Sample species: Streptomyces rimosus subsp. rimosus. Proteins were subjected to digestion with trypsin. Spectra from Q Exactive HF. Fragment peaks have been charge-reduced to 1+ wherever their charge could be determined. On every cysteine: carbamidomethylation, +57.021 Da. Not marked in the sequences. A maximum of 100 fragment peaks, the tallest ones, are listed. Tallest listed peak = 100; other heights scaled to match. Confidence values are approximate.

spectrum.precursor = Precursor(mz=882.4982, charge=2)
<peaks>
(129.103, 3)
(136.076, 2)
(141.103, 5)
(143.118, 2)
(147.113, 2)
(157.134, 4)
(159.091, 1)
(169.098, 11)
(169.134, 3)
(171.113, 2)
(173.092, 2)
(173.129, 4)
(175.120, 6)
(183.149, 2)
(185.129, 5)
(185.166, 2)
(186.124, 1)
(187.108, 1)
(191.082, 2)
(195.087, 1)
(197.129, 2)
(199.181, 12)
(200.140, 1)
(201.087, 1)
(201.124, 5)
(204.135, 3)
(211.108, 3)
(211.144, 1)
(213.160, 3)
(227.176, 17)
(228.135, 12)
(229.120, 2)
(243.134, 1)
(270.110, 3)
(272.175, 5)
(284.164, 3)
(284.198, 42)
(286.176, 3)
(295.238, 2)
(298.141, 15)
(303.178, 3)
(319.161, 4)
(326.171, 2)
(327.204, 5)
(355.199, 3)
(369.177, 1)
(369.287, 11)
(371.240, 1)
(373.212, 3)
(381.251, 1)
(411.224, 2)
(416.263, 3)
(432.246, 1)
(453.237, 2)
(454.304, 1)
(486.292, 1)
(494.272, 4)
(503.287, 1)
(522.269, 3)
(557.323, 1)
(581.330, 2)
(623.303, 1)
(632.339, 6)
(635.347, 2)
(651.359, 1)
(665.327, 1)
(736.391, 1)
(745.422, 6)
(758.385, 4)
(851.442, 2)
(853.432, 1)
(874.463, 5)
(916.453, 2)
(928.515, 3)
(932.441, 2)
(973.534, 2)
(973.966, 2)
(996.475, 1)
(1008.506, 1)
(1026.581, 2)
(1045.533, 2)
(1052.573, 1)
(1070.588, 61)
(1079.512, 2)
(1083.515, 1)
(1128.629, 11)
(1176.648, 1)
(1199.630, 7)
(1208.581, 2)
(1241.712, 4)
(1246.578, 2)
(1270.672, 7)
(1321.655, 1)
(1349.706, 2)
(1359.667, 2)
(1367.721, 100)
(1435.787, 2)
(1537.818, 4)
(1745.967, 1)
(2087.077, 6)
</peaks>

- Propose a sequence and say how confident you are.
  {"LLGLPAEPVELSEAAVR": 0.99}

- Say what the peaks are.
  141.103 (internal PA-CO); 143.118 (internal LG-CO); 169.098 (internal PA); 169.134 (internal PV-CO); 171.113 (internal LG); 173.092 (internal AE-CO); 173.129 (internal LS-CO); 175.120 (y1); 183.149 (internal LP-CO); 197.129 (internal PV); 199.181 (a2); 201.087 (internal AE); 201.124 (internal LS); 211.108 (internal VE-H2O); 211.144 (internal LP); 227.176 (b2); 229.120 (internal VE); 243.134 (internal EL); 284.198 (b3); 298.141 (internal PAE); 326.171 (internal EPV); 381.251 (internal LGLP); 411.224 (internal LPAE); 416.263 (y4); 623.303 (internal PAEPVE); 632.339 (y6); 745.422 (y7); 874.463 (y8); 973.534 (y9); 1052.573 (y10-H2O); 1070.588 (y10); 1199.630 (y11); 1270.672 (y12); 1349.706 (y13-H2O); 1367.721 (y13); 1537.818 (y15)